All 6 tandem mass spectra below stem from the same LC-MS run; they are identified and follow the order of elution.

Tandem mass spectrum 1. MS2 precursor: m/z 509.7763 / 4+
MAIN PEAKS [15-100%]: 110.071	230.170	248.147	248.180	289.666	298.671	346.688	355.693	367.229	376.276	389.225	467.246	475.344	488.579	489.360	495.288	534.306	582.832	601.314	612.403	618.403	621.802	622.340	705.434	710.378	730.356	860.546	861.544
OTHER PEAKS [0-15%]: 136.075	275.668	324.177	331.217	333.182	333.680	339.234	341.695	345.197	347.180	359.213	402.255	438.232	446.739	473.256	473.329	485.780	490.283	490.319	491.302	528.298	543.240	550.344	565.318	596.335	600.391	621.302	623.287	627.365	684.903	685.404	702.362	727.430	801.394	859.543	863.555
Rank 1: [+229.1629]-DQQEAAPPGSVDHVK[+229.1629]
Estimated confidence: very strong, 99%
Also possible: none
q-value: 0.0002
Stretches of unproven order: G9-V11
Peak identities: imm. H (110.07), tag ion (230.17), b1 (345.20), y1 (376.28), int. PPGSV (438.23), b2 (473.26), y2 (475.34), y7++ (485.78), y8++ (534.31), y9++ (582.83), b3 (601.31), y3 (612.40), a4 (702.36), y4 (727.43), b4 (730.36), b5 (801.39)
Another precursor seems to contribute: [+229.1629]-HQTNISELK[+229.1629] (3+), giving y2 (489.36), b2 (495.29), b3 (596.34), y3 (618.40), y4 (705.43), b4 (710.38)

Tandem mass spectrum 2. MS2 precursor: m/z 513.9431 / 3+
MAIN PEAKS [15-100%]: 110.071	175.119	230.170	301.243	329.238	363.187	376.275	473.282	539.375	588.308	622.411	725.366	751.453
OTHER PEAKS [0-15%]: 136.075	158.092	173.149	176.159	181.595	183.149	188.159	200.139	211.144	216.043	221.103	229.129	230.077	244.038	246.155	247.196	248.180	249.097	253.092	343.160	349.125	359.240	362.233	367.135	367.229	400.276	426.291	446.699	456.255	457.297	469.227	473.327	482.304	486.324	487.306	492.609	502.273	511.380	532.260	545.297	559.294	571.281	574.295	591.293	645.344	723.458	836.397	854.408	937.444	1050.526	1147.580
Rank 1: [+229.1629]-VPLM[+15.9949]EHDNIAR
Estimated confidence: very strong, 99%
Also possible: none
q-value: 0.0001
Stretches of unproven order: none
Peak identities: imm. H (110.07), y1-NH3 (158.09), y1 (175.12), int. PL-CO (183.15), int. PL (211.14), y2-NH3 (229.13), int. DN (230.08), tag ion (230.17), y2 (246.16), int. HD (253.09), a1 (301.24), b1 (329.24), int. DNI (343.16), y3 (359.24), y6++ (363.19), int. HDN (367.14), b2 (426.29), y4-NH3 (456.26), y4 (473.28), precursor-CH4SO+++ (492.61), a3 (511.38), b3 (539.38), y5-NH3 (571.28), y5 (588.31), b8++ (591.29), b4-CH4SO (622.41), y6 (725.37), b5-CH4SO (751.45), y7-H2O (836.40), y7 (854.41), y8-CH4SO (937.44), y9-CH4SO (1050.53), y10-CH4SO (1147.58)

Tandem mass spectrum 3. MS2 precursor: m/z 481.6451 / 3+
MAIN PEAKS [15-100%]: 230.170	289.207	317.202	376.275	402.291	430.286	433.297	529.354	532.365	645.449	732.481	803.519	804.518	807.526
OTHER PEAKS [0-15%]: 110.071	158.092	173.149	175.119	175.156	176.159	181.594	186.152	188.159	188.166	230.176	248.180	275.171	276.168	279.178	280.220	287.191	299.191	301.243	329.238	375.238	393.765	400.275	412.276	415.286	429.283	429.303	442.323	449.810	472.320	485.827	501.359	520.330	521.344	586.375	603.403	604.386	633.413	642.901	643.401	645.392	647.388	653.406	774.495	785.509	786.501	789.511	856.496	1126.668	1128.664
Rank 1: [+229.1629]-K[+229.1629]AQALAVAGR
Estimated confidence: strong, 90%
Also possible: none
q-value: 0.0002
Stretches of unproven order: A2-Q3, V7-G9
Peak identities: y1-NH3 (158.09), y1 (175.12), tag ion (230.17), b3++ (393.77), b4++ (429.28), b5++ (485.83), b6++ (521.34), y9 (856.50)

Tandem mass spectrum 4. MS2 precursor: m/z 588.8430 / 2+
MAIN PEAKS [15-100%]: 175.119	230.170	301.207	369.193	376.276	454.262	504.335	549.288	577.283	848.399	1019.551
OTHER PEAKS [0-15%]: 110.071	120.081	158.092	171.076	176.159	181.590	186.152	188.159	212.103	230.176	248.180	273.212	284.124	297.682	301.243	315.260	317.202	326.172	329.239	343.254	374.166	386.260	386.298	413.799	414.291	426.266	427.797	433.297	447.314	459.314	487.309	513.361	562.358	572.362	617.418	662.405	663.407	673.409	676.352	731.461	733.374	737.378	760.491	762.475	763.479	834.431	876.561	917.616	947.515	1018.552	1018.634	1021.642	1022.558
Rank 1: [+229.1629]-LTQTLSER
Estimated confidence: strong, 90%
Also possible: none
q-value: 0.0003
Stretches of unproven order: T2-Q3, L5-E7
Peak identities: y1-NH3 (158.09), y1 (175.12), tag ion (230.17), a1 (315.26), b1 (343.25), y3-NH3 (374.17), b3 (572.36), b4 (673.41), y7 (834.43)

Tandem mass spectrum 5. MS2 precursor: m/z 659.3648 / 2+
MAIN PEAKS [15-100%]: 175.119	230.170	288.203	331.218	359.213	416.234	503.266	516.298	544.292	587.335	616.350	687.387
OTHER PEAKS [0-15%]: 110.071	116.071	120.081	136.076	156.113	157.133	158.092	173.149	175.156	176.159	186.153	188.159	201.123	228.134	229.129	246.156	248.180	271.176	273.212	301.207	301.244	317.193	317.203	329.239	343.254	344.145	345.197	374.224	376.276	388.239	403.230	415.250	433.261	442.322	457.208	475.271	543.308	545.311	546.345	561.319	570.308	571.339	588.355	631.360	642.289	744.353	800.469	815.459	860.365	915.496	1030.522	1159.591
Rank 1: [+229.1629]-SGEIAIDDIR
Estimated confidence: very strong, 99%
Also possible: none
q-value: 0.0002
Stretches of unproven order: none
Peak identities: y1-NH3 (158.09), y1 (175.12), tag ion (230.17), y2-NH3 (271.18), y2 (288.20), b1 (317.20), int. IDD (344.15), b2 (374.22), y3 (403.23), a3 (475.27), b3 (503.27), a4 (588.36), b4 (616.35), b5 (687.39), b6 (800.47), y7 (815.46), b7 (915.50), b8 (1030.52)

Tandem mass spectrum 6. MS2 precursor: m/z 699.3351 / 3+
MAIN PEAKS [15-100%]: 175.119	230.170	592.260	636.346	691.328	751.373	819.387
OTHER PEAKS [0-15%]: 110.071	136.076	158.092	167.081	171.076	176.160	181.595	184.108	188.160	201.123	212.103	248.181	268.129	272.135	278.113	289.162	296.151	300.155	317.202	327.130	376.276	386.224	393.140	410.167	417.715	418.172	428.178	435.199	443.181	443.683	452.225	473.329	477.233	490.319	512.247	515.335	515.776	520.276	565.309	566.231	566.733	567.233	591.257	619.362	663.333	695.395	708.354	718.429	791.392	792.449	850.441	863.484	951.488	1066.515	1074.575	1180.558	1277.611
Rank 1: [+229.1629]-SC[+57.0215]DVQPNDTVDALYNR
Estimated confidence: very strong, 99%
Also possible: none
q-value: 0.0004
Stretches of unproven order: none
Peak identities: imm. Y (136.08), y1-NH3 (158.09), y1 (175.12), int. PN-CO (184.11), int. TV (201.12), int. PN (212.10), tag ion (230.17), y2-NH3 (272.14), int. YN (278.11), y2 (289.16), int. DAL (300.16), b1 (317.20), int. PND (327.13), int. PNDT (428.18), y3-NH3 (435.20), y3 (452.23), b2 (477.23), y4 (565.31), b3 (592.26), y5 (636.35), a4 (663.33), b4 (691.33), y6 (751.37), a5 (791.39), b5 (819.39), y7 (850.44), y8 (951.49), y9 (1066.52), y10 (1180.56), y11 (1277.61)

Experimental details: The material is from Sus scrofa domesticus. The study compares lung proteomes of control pigs and pigs that breathed hydrogen sulfide, using this as a test case for MS2, SPS-MS3 and real-time-search MS3 acquisition of TMT-labelled peptides. All conditions are pooled in one TMT 11-plex, so each run holds a mix of control and H2S samples and differs only in acquisition method. Conditions of this sample: material: lung tissue; tmt mix: control and hydrogen sulfide inhalation lung samples; fraction: fraction 4. The peptides come from proteins digested with trypsin. Fragmentation: HCD; instrument: Orbitrap Fusion Lumos.